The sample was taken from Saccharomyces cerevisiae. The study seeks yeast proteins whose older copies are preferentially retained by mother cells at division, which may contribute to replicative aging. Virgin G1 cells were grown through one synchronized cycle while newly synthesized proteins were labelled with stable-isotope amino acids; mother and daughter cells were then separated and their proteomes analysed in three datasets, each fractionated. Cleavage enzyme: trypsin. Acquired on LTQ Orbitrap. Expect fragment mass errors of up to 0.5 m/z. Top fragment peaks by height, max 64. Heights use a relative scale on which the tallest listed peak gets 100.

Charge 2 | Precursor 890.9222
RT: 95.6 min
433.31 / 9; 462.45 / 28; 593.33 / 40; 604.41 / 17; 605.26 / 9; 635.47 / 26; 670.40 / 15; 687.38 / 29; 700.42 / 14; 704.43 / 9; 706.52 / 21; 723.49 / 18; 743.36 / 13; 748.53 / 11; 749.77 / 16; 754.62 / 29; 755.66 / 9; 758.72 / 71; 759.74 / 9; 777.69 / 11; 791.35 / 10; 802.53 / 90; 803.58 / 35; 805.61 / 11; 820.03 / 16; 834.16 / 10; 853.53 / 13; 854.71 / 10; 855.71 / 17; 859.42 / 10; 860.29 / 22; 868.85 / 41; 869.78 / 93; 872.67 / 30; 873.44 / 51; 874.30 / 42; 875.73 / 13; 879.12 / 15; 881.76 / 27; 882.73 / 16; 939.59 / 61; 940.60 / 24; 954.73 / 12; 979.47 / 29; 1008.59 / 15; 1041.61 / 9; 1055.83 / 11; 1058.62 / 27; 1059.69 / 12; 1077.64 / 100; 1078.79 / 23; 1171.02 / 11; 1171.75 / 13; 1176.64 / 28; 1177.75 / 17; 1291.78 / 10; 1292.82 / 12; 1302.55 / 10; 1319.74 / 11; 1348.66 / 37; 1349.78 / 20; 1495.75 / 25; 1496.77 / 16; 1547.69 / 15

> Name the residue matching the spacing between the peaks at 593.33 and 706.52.
Gap of 113.19 observed, consistent with residue mass 113.08 for leucine or isoleucine (L/I).

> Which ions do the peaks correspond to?
433.31 [b4], 593.33 [y5], 605.26 [b6], 687.38 [b7-NH3], 704.43 [b7], 706.52 [y6], 748.53 [y13^2], 805.61 [y14^2], 834.16 [y15^2], 1077.64 [y9], 1078.79 [y9+i], 1176.64 [y10], 1177.75 [y10+i], 1291.78 [y11], 1302.55 [b12-NH3], 1319.74 [b12], 1348.66 [y12], 1349.78 [y12+i], 1495.75 [y13], 1496.77 [y13+i], 1547.69 [b14]

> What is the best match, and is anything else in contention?
NGNFGDVWNAIMEVSK
How sure: 99%
Lower-ranked matches: none

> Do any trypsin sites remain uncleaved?
Zero.

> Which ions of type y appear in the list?
y5, y6, y9, y10, y11, y12, y13, y14 and y15.